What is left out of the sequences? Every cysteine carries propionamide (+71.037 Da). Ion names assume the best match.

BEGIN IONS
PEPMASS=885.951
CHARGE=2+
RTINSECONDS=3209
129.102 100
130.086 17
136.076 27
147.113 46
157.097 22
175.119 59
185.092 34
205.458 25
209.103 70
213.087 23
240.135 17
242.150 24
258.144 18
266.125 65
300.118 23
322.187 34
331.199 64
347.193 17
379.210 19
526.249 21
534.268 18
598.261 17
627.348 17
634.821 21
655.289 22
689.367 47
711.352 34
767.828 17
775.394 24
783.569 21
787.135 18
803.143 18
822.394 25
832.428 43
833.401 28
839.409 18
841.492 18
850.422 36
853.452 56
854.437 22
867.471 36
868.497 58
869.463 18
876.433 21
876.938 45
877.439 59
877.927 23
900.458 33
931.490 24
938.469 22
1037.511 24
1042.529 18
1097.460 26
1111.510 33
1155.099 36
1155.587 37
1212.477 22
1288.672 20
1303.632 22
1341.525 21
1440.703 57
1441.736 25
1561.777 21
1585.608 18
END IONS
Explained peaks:
129.102,y(1)-H2O
130.086,y(1)-NH3
147.113,y(1)
331.199,y(3)
534.268,b(9)-H2O(2+)
876.938,parent-H2O(2+)
877.439,parent-NH3(2+)
900.458,y(8)
1037.511,y(9)
1303.632,b(11)
1440.703,b(12)
Proposed sequence: KFEESIHDVAFHPSK, probable
Molecular formula: C81H119N21O24
Calculated mass: 1769.8737 Da
Bonds covered: 5 of 14
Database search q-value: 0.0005
Source protein: Striatin (STRN, O43815)
Protein positions: 750-764
Neutral mass: 1769.887 Da

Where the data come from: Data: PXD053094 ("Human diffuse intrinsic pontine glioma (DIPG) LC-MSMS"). organism=Homo sapiens. Experimental condition: material: anti-Flag immunoprecipitate from whole-cell lysate; extract: Flag affinity pull-down, SDS-PAGE gel bands. The protease used was trypsin. The instrument in this experiment was Q Exactive HF; ions were fragmented by HCD.